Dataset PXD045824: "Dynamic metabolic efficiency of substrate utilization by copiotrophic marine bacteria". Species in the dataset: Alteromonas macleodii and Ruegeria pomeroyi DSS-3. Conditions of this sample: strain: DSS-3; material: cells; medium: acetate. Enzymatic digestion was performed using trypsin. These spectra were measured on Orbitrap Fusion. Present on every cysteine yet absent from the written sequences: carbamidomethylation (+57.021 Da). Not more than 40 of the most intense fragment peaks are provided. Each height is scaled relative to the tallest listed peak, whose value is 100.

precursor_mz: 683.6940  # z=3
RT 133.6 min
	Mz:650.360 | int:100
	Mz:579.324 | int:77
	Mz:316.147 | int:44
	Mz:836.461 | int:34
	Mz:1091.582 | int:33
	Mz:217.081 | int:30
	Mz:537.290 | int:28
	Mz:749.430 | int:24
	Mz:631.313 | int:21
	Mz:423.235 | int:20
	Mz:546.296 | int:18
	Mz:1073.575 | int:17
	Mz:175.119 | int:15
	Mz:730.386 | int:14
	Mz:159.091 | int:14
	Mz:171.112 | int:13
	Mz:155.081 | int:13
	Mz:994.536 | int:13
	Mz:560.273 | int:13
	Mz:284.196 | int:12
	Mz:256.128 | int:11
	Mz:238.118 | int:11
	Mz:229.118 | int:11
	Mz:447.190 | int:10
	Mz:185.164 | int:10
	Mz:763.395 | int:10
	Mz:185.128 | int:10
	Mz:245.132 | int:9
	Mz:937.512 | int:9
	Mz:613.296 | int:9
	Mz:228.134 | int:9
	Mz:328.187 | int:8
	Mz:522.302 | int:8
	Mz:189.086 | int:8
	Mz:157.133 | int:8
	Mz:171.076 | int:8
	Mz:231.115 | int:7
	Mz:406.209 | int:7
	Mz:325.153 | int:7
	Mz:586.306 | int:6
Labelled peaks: y1 +R = 175.12 | y3 +FT = 423.24 | y4 +V = 522.30 | y5 +G = 579.32 | y6 +A = 650.36 | y7 +V = 749.43 | y8 +S = 836.46 | y9 +T = 937.51 | y10 +G = 994.54 | y11 +P = 1091.58 | y11^2 = 546.30 | b2 +TD = 217.08 | b3 +V = 316.15 | b4 +M = 447.19 | b5 +L = 560.27 | b6 +A = 631.31 | b7 +V = 730.39 | y3-NH3 = 406.21 | y11-H2O = 1073.58 | y11-H2O^2 = 537.29 | b6-H2O = 613.30 | a2 = 189.09 | int. PG = 155.08 | int. LA-CO = 157.13 | int. AV = 171.11 | int. LA = 185.13 | int. VAG = 228.13 | int. LD = 229.12 | int. VM = 231.12 | int. PGT-H2O = 238.12 | int. ML = 245.13 | int. PGT = 256.13 | int. LAV = 284.20 | int. VLD = 328.19
Proposed sequence: TDVMLAVLDPGTSVAGVFTR
P(correct): 99%
Intensity explained: 92%; Cleavages seen: 16 of 19